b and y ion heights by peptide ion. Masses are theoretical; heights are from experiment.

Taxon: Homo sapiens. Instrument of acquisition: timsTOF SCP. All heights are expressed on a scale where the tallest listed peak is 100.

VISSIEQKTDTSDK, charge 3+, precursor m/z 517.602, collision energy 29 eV
669.823 100.0 (y12^2+)
726.365 57.7 (y13^2+)
450.219 40.4 (y4)
526.249 39.0 (y9^2+)
626.307 37.2 (y11^2+)
666.294 37.0 (y6)
262.140 30.5 (y2)
794.389 30.0 (y7)
461.727 29.1 (y8^2+)
582.791 24.9 (y10^2+)
757.409 24.5 (b7)
349.172 23.6 (y3)
565.246 23.6 (y5)
1051.490 22.4 (y9)
387.224 15.5 (b4)
1164.574 12.0 (y10)
300.192 11.1 (b3)
922.448 10.9 (y8)
885.504 4.6 (b8)
1251.606 4.6 (y11)

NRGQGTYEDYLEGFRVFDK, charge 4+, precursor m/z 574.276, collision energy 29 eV
389.186 100.0 (b7^2+)
453.707 97.4 (b8^2+)
434.737 79.0 (y7^2+)
499.259 77.4 (y8^2+)
307.654 64.6 (b6^2+)
555.801 62.5 (y9^2+)
513.253 59.5 (b5)
637.332 54.3 (y10^2+)
777.364 53.9 (b7)
759.367 48.7 (y12^2+)
328.173 47.7 (b3)
840.899 47.7 (y13^2+)
694.846 40.0 (y11^2+)
997.510 40.0 (y8)
614.300 39.5 (b6)
409.208 37.4 (y3)
664.378 36.4 (y5)
811.446 34.9 (y6)
456.231 29.2 (b4)
868.468 28.7 (y7)
1021.433 28.7 (b9)
906.406 27.2 (b8)
1110.594 19.5 (y9)

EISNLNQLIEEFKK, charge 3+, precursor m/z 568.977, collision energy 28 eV
631.361 100.0 (y10^2+)
688.383 58.9 (y11^2+)
731.899 57.9 (y12^2+)
788.441 55.9 (y13^2+)
422.276 51.8 (y3)
906.529 49.2 (y7)
680.361 42.1 (y5)
793.445 38.1 (y6)
912.479 28.9 (b8)
671.336 21.3 (b6)